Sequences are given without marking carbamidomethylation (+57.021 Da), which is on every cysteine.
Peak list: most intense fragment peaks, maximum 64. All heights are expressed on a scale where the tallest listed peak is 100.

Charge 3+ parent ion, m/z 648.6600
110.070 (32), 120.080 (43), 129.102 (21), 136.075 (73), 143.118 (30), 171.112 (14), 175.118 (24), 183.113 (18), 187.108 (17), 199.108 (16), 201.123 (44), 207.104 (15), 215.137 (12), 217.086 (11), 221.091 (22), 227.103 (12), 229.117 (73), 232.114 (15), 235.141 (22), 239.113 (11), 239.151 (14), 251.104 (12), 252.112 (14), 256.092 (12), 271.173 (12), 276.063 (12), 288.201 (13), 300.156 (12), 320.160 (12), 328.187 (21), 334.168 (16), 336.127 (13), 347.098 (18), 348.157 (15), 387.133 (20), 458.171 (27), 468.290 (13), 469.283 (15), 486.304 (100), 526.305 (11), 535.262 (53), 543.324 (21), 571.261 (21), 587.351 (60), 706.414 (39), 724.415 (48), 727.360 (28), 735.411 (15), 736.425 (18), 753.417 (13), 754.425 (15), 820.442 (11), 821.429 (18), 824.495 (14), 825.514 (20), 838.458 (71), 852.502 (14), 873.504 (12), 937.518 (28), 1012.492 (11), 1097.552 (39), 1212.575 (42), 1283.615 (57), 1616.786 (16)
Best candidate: LDVYGIADCVNHTPTLR
Certainty: almost certain
Mods: only the fixed ones; Molecular formula: C84H134N24O27S; Error: +0.6 ppm; Explained intensity: 63%; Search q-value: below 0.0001; Protein match: Glutathione S-transferase omega-2 (GSTO2, G1SVQ0); Location: 278-294; Observed mass: 1942.958 Da; Residues the ladder does not order: L1-D2, G5-I6, P14-T15
Interpreted peaks: Imm-H (110.07); Imm-Y (136.08); GI-CO internal (143.12); GI internal (171.11); y(1) (175.12); TP internal (199.11); a(2) (201.12); TL internal (215.14); YG internal (221.09); b(2) (229.12); y(4)-NH3++ (235.14); HT internal (239.11); y(2)-NH3 (271.17); DC internal (276.06); y(2) (288.20); IAD internal (300.16); VYG internal (320.16); b(3) (328.19); y(4)-H2O (468.29); y(4)-NH3 (469.28); y(4) (486.30); y(5) (587.35); y(6) (724.42); y(13)++ (727.36); y(7)-H2O (820.44); y(7)-NH3 (821.43); y(7) (838.46); y(8) (937.52); y(9) (1097.55); y(10) (1212.58); y(11) (1283.62); y(14) (1616.79)

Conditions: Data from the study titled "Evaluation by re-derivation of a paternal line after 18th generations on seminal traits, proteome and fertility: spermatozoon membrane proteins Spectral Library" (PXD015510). organism=Oryctolagus cuniculus cuniculus. The study asks whether 18 generations of selection for daily growth in a paternal rabbit line changed seminal traits, seminal plasma and sperm proteome, and fertility, comparing two groups re-derived from vitrified embryos. This dataset is the spectral library for spermatozoon membrane proteins, built from a pool of all membrane samples. The proteins underwent trypsin digestion. MS used: TripleTOF 5600.